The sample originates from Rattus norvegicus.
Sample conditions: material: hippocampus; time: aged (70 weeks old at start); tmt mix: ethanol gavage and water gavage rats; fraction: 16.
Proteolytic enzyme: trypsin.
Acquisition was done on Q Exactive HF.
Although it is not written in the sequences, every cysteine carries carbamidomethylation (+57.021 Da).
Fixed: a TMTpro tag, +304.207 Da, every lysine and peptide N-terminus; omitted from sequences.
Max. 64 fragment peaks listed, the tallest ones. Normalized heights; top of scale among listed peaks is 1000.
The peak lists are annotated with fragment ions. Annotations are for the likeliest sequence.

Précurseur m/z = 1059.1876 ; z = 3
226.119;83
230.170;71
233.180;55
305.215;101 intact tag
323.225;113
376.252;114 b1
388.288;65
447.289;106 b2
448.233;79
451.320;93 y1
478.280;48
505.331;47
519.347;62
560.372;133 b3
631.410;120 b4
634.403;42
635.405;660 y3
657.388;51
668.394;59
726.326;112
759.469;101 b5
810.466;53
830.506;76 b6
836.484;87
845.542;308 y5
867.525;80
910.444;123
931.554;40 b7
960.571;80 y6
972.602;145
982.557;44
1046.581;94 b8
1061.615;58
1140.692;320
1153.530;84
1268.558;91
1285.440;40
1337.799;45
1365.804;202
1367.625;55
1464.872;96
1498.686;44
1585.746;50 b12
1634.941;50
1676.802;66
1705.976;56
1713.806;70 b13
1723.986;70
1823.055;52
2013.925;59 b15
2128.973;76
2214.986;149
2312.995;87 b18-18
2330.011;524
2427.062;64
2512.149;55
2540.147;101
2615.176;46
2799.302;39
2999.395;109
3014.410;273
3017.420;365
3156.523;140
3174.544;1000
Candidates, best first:
1. AALAQATDCEVEQWNSDDPIPSK and a sodium ion in place of a proton (+21.982 Da), position not fixed by the fragments | 0.90
Protein: RCG54768, isoform CRA_b (rCG_54768, A6IJ79)
Protein's organism: Rattus norvegicus
Neutral mass: 3174.541 Da